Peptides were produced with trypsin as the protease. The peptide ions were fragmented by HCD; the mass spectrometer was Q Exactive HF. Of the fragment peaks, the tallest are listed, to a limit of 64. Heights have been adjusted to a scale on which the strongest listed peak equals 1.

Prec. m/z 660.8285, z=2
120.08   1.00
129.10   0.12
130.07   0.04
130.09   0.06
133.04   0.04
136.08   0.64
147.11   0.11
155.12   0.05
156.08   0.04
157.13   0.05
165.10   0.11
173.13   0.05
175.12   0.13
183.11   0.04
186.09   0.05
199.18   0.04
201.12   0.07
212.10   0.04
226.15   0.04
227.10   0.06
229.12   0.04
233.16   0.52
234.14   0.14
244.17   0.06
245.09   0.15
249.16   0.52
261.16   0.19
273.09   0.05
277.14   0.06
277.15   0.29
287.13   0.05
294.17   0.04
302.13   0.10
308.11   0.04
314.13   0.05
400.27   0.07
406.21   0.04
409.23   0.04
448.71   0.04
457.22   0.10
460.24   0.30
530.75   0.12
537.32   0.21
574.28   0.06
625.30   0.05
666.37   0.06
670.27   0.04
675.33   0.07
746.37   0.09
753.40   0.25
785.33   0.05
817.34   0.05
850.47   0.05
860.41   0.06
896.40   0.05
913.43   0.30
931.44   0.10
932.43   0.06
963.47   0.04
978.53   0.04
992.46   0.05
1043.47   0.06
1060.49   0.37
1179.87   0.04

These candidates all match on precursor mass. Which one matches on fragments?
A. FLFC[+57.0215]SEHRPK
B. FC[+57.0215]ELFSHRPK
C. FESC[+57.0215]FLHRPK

The answer is A. How many b and y ions does each candidate match? 11 for A, 5 for B and 4 for C.

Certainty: 99%
Assigned peaks: y1 +K (147.11); y2 +P (244.17); y3 +R (400.27); y4 +H (537.32); y5 +E (666.37); y6 +S (753.40); y7 +C[+57.0215] (913.43); y7(2+) (457.22); y8 +F (1060.49); y8(2+) (530.75); b2 +FL (261.16); y1-H2O (129.10); y1-NH3 (130.09); y2-H2O (226.15); y7-NH3 (896.40); y7-NH3(2+) (448.71); y8-NH3 (1043.47); a2 (233.16); internal HR (294.17); internal FC[+57.0215] (308.11); Imm-F (120.08); Imm-C(cam) (133.04)